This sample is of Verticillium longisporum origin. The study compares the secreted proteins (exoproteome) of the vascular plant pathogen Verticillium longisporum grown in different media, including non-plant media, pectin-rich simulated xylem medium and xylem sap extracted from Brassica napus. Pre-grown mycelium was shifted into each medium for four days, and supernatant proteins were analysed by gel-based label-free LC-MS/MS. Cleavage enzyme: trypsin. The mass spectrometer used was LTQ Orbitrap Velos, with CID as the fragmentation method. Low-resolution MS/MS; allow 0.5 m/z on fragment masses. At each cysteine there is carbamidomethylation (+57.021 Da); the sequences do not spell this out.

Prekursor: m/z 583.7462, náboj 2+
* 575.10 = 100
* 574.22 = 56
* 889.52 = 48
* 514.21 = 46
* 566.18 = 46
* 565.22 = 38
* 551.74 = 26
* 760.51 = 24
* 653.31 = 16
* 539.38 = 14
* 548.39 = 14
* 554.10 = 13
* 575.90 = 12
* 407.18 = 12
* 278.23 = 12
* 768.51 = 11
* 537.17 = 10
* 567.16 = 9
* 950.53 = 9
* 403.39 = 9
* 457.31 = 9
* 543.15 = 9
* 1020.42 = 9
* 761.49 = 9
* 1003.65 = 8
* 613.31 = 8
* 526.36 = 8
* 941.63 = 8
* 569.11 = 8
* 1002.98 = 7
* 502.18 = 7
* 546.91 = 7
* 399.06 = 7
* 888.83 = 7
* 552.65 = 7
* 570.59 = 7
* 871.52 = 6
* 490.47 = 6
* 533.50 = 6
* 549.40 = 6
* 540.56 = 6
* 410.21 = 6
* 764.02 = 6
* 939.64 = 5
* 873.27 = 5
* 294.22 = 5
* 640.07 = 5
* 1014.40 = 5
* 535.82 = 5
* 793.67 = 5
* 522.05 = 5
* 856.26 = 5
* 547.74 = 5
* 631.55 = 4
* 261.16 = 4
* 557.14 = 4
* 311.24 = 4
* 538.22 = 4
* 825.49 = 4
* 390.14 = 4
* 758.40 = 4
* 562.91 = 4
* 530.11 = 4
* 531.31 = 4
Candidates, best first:
#1 YNEM[Oxidation]VGYM[Oxidation]K, probability 99%
PTMs: oxidation on M4 and oxidation on M8
Calculated mass: 1165.4784 Da
Mass error: -0.5 ppm
Share of listed intensity explained: 45%
Bonds covered: 8 of 8
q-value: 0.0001
Precursor neutral mass: 1165.478 Da
Identified fragments: 575.10 [parent-H2O++], 889.52 [y7], 514.21 [y4], 760.51 [y6], 653.31 [b5], 554.10 [b4], 407.18 [b3], 278.23 [b2], 537.17 [b4-NH3], 457.31 [y3], 1020.42 [b8], 761.49 [y6 M+1], 1003.65 [y8], 613.31 [y5], 871.52 [y7-H2O], 873.27 [b7], 294.22 [y2], 261.16 [b2-NH3], 538.22 [b4-NH3 M+1], 390.14 [b3-NH3]